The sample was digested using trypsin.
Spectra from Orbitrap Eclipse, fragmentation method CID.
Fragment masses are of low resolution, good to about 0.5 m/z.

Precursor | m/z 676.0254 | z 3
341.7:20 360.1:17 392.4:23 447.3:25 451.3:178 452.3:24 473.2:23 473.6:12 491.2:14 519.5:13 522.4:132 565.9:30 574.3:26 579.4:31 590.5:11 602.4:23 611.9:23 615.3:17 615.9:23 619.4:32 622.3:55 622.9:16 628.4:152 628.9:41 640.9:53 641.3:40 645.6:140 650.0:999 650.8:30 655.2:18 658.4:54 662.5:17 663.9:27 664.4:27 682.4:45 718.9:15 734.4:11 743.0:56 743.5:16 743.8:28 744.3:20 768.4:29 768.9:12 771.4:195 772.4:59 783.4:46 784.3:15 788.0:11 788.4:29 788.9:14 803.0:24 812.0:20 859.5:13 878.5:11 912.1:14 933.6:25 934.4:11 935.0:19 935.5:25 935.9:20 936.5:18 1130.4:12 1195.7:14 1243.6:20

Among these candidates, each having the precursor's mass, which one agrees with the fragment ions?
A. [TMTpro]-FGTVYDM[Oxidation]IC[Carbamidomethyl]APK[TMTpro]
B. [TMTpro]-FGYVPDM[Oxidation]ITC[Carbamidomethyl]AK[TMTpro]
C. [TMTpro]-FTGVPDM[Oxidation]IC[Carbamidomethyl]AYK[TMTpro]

B
Matched fragment ions of the b and y series: 4 for A, 12 for B and 3 for C.

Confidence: 99%
Matched peaks: 392.4 = y4++, 451.3 = y1, 452.3 = b1, 522.4 = y2, 565.9 = b7++, 619.4 = y8-H2O++, 622.3 = b8++, 628.4 = y8++, 663.9 = b9-H2O++, 682.4 = y3, 771.4 = b4, 772.4 = b4 M+1, 783.4 = y4, 784.3 = y4 M+1, 1243.6 = b8